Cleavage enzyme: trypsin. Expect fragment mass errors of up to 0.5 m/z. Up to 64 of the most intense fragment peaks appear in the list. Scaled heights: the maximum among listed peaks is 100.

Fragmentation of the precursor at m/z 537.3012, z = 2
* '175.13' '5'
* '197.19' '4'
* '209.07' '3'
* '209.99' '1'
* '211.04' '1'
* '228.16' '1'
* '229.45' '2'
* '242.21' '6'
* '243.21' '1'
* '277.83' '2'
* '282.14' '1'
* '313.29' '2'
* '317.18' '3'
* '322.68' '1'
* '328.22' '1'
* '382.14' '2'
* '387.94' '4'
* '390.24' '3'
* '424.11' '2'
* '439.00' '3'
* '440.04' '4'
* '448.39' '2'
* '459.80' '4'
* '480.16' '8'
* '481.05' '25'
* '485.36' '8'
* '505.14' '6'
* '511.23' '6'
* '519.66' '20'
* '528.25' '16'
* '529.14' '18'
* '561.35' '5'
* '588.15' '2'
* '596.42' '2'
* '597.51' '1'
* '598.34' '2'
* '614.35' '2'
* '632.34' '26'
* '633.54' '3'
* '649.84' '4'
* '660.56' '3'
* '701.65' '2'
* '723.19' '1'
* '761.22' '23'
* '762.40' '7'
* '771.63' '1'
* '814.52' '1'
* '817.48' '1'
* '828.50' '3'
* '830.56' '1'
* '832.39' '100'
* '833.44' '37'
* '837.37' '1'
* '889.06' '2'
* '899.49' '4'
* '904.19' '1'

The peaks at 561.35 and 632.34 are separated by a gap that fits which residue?
Subtraction gives 70.99, which matches the residue mass of alanine (A) (71.04).

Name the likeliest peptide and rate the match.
{"LKAEATE[+14.0157]AAR": "90%"}

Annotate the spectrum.
y_8 (832.39), y_8 M+1 (833.44), y_6 (632.34), y_9++ (481.05), y_7 (761.22), precursor-NH3++ (529.14), precursor-H2O++ (528.25), a_5 (485.36), y_7 M+1 (762.40), b_2 (242.21), y_5 (561.35), y_1 (175.13), b_9 (899.49), y_3 (317.18), y_6 M+1 (633.54), b_8 (828.50)